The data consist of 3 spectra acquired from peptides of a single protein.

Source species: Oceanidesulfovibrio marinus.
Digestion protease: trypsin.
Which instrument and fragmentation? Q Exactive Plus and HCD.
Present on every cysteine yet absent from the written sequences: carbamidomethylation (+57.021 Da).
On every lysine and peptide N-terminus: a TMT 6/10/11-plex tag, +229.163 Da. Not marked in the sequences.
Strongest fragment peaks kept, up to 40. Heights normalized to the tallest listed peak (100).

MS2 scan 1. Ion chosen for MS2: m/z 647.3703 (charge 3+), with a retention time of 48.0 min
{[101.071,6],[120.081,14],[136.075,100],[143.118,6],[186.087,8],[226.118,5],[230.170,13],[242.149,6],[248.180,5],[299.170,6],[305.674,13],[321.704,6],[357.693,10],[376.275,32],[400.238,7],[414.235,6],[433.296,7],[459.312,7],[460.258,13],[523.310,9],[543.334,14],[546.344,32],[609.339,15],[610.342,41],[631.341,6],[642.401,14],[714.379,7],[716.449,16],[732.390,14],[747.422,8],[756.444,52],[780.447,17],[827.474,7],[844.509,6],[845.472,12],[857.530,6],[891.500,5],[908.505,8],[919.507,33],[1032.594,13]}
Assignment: LEAVNYLQGISM[Oxidation]K - 99%
Peak identities:
y1 376.275
y2 523.310
y3 610.342
y3 2+ 305.674
y5 780.447
y6 908.505
b3 543.334
b4 642.401
b5 756.444
b6 919.507
b7 1032.594
y2-CH4SO 459.312
y3-CH4SO 546.344
y5-CH4SO 716.449
y6-CH4SO 844.509
int. QG 186.087
int. LQ 242.149
int. LQG 299.170
immonium Q 101.071
immonium Y 136.075
intact tag 230.170

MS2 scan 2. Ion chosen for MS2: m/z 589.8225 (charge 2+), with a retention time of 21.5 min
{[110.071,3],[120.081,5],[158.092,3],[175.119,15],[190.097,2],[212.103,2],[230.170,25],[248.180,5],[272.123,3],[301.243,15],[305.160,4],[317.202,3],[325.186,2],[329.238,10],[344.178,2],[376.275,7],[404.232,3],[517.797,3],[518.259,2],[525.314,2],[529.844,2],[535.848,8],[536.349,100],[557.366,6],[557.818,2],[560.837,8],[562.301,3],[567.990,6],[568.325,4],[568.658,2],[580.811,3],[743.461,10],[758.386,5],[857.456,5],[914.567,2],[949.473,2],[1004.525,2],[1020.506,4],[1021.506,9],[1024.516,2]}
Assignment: SSGEPAVFR - 99%
Peak identities:
y1 175.119
b1 317.202
b2 404.232
b6 758.386
b7 857.456
b8 1004.525
y1-NH3 158.092
y2-NH3 305.160
prec-H2O 2+ 580.811
immonium F 120.081
intact tag 230.170

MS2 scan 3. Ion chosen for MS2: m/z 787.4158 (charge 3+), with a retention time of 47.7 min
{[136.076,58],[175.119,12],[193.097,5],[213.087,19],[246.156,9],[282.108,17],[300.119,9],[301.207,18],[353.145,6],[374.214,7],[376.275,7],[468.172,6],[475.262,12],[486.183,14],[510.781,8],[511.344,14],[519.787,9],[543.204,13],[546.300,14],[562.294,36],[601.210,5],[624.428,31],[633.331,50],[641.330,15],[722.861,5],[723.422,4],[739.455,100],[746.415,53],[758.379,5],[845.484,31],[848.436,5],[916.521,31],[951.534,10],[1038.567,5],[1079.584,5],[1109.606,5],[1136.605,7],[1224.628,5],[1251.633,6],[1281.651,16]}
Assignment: APLLDPDSADGYAVLASTQAR - 99%
Peak identities:
y1 175.119
y2 246.156
y3 374.214
y4 475.262
y5 562.294
y6 633.331
y7 746.415
y8 845.484
y9 916.521
y10 1079.584
y11 1136.605
y12 1251.633
b1 301.207
b3 511.344
b4 624.428
b5 739.455
b7 951.534
b8 1038.567
b9 1109.606
b10 1224.628
b11 1281.651
int. DP 213.087
int. PDS-H2O 282.108
int. PDS 300.119
int. PDSAD 486.183
int. PDSADG 543.204
immonium Y 136.076

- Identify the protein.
  PEP-CTERM system TPR-repeat protein PrsT (prsT, A0A6P1ZFK3).

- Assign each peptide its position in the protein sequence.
  SSGEPAVFR (640-648), LEAVNYLQGISMK (704-716), APLLDPDSADGYAVLASTQAR (736-756).

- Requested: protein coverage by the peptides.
  Covered: 43 of 966 residues = 4%.